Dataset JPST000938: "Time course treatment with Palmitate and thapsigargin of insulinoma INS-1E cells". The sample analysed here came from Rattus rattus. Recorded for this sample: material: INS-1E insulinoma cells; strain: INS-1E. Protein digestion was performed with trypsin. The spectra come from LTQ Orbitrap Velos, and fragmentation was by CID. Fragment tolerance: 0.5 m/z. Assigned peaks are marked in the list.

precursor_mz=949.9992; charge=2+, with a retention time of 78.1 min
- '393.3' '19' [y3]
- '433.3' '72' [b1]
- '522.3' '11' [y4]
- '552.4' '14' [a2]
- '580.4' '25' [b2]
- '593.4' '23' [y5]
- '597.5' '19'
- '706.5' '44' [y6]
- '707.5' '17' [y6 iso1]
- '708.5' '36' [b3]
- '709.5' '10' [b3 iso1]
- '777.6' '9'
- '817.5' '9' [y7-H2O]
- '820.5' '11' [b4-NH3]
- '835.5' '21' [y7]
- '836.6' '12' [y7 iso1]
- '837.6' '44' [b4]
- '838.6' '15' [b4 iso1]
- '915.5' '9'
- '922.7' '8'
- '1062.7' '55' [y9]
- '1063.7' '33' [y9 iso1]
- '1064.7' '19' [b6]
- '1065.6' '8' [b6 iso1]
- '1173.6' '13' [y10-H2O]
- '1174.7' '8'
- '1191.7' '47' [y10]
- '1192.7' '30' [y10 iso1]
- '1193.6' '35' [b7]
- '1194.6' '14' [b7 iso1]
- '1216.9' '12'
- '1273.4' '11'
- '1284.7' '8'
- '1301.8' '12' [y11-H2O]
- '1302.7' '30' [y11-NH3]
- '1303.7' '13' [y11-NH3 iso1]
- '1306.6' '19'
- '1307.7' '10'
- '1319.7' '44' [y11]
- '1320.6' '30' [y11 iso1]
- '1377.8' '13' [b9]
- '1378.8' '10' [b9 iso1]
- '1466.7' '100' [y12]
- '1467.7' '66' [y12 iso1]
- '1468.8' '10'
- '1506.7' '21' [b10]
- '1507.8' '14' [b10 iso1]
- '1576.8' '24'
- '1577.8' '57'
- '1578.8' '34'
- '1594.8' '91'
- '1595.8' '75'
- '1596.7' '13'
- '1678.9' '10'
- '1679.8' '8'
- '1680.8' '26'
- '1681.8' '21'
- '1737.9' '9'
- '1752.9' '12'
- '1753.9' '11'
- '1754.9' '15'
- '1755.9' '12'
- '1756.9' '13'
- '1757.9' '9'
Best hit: (itraq8)-QFQELNELAEFAR (very high, 99%)
Modified residues: an iTRAQ 8-plex tag on the N-terminus; Precursor mass error: -0.1 ppm; Explained intensity: 64%; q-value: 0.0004; Neutral mass: 1897.984 Da; Stretches of unproven order: L5-N6, F11-R13